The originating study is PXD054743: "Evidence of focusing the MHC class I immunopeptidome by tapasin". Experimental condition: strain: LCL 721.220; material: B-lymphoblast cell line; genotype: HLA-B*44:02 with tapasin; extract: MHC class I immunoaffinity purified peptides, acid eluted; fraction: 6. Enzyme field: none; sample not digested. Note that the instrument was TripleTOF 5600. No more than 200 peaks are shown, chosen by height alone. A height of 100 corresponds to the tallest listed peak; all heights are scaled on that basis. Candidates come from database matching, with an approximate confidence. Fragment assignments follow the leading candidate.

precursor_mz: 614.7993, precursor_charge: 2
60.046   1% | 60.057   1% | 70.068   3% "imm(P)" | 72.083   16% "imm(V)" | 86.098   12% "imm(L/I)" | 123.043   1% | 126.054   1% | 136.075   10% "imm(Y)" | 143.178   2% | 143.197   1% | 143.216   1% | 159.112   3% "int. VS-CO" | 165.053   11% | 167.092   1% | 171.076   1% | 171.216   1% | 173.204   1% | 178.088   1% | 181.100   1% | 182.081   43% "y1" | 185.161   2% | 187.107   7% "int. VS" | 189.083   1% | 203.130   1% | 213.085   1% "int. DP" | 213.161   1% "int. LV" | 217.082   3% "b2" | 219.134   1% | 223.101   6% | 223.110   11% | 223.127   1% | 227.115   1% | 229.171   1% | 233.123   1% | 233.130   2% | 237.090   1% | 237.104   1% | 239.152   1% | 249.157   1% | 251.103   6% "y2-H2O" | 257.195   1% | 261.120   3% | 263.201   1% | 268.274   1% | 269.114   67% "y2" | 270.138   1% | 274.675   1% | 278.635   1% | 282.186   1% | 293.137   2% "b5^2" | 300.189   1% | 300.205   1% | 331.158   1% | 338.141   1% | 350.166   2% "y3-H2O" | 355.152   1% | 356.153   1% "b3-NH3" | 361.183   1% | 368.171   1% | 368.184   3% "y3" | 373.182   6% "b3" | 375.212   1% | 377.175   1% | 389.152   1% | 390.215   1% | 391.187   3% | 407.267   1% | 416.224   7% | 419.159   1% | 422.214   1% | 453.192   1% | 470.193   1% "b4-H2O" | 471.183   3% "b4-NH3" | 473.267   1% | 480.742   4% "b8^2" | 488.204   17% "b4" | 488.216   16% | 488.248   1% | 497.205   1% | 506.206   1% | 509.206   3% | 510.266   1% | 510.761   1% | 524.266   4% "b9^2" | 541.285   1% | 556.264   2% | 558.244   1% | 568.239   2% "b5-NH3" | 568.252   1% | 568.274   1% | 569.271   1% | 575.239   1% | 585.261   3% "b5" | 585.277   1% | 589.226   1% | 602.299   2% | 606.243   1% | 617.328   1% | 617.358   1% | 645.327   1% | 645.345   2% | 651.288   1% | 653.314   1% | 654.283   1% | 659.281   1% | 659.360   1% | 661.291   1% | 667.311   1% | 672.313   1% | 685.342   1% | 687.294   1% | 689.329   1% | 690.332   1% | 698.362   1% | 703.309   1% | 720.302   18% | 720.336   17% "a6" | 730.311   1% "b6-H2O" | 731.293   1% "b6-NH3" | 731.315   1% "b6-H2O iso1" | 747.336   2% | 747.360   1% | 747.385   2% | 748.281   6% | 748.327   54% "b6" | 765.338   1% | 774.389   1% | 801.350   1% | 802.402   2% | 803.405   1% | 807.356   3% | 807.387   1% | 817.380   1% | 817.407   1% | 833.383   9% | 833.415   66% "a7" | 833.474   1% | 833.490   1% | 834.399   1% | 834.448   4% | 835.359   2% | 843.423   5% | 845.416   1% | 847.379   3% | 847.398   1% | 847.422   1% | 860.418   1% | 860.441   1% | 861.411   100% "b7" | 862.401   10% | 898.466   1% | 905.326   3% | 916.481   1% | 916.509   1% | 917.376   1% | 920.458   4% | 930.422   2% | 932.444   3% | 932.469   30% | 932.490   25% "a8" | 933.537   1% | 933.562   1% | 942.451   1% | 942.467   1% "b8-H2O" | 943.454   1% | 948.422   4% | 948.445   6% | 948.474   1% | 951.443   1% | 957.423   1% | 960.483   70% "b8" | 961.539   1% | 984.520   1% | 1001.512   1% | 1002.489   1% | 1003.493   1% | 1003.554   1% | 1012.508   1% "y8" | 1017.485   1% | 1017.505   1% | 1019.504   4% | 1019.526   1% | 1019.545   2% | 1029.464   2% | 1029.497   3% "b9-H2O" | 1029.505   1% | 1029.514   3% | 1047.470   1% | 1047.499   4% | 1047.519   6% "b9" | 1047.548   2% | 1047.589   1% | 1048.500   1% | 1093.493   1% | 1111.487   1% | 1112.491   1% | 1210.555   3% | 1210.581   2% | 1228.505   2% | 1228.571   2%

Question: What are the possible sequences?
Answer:
- SERDPYLVSY [0.99]

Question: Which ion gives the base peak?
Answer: m/z 861.411 is assigned as b7, that is, the first 7 residues (SERDPYL), charge 1+.